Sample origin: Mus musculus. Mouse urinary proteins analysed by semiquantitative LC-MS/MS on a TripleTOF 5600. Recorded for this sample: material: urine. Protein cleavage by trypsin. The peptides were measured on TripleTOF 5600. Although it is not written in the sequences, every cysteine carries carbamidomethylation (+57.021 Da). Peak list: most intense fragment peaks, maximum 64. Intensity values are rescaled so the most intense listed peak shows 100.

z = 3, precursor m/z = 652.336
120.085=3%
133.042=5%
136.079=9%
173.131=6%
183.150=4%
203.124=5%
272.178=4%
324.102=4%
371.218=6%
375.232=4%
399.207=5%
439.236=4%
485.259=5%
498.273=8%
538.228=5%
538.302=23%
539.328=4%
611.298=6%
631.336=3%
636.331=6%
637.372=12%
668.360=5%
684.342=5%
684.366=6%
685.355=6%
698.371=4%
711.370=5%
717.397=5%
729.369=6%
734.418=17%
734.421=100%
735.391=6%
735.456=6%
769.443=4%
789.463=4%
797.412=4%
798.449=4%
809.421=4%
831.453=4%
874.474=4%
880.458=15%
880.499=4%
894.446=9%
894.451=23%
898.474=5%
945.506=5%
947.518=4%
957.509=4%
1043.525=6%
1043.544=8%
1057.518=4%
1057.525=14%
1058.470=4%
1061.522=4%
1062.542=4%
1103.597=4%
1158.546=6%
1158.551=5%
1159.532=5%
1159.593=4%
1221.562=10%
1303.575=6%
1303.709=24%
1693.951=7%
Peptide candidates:
1) VMGPIWLTYCPVYSLR	99%
Modified residues: only the fixed ones
Elemental formula: C92H139N21O22S2
Calculated monoisotopic mass: 1953.9845 Da
Explained intensity: 36%
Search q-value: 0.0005
Precursor neutral mass: 1953.986 Da
Order taken from the database: V1-I5, S14-R16
Explained peaks:
120.085=3% unassigned
133.042=5% imm(C(cam))
136.079=9% imm(Y)
173.131=6% unassigned
183.150=4% unassigned
203.124=5% a2
272.178=4% unassigned
324.102=4% unassigned
371.218=6% unassigned
375.232=4% y3
399.207=5% internal-MGPI
439.236=4% unassigned
485.259=5% unassigned
498.273=8% b5
538.228=5% internal-LTYC
538.302=23% y4
539.328=4% unassigned
611.298=6% unassigned
631.336=3% unassigned
636.331=6% y10^2
637.372=12% y5
668.360=5% unassigned
684.342=5% b6
684.366=6% unassigned
685.355=6% unassigned
698.371=4% unassigned
711.370=5% unassigned
717.397=5% y6-NH3
729.369=6% y11^2
734.418=17% y6
734.421=100% unassigned
735.391=6% unassigned
735.456=6% unassigned
769.443=4% unassigned
789.463=4% unassigned
797.412=4% unassigned
798.449=4% unassigned
809.421=4% unassigned
831.453=4% unassigned
874.474=4% unassigned
880.458=15% b8-H2O
880.499=4% unassigned
894.446=9% unassigned
894.451=23% y7
898.474=5% b8
945.506=5% unassigned
947.518=4% unassigned
957.509=4% unassigned
1043.525=6% unassigned
1043.544=8% b9-H2O
1057.518=4% y8
1057.525=14% unassigned
1058.470=4% unassigned
1061.522=4% unassigned
1062.542=4% unassigned
1103.597=4% unassigned
1158.546=6% unassigned
1158.551=5% y9
1159.532=5% unassigned
1159.593=4% unassigned
1221.562=10% b10
1303.575=6% unassigned
1303.709=24% unassigned
1693.951=7% unassigned